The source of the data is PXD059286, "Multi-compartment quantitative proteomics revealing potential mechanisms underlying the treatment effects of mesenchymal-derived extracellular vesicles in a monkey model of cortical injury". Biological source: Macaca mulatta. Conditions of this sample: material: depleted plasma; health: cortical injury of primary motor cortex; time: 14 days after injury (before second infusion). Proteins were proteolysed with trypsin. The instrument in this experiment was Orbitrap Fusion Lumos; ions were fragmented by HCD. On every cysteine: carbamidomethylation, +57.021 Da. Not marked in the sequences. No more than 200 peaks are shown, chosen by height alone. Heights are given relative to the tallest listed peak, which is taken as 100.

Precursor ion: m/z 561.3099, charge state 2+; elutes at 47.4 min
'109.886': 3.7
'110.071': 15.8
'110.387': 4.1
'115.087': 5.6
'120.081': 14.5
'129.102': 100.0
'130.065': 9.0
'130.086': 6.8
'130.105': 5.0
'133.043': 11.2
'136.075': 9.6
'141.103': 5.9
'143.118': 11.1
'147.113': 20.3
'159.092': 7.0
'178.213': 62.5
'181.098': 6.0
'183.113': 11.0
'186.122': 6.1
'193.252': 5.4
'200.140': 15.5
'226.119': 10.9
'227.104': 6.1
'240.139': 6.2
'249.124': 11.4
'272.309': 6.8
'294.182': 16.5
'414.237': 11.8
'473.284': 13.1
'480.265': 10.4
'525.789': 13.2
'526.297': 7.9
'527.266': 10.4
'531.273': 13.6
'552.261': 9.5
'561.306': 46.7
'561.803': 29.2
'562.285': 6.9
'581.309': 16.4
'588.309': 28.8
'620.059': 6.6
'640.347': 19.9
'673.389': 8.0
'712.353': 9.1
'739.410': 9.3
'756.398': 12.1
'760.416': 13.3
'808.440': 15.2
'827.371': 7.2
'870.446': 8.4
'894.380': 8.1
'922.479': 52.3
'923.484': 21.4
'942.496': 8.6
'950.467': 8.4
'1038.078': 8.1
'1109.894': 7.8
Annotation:
120.081	imm F
129.102	y1-H2O
130.086	y1-NH3
130.105	y1-H2O iso1
147.113	y1
159.092	imm W
183.113	b2-NH3
200.140	b2
294.182	y2
480.265	y3
525.789	y8^2+
561.306	parent^2+
561.803	parent^2+ iso1
581.309	y4
808.440	y6
922.479	y7
923.484	y7 iso1
Peptide candidates:
* AKNNITWFK [99%]
Mods: none
Formula: C53H80N14O13
Bond coverage: 7 of 8
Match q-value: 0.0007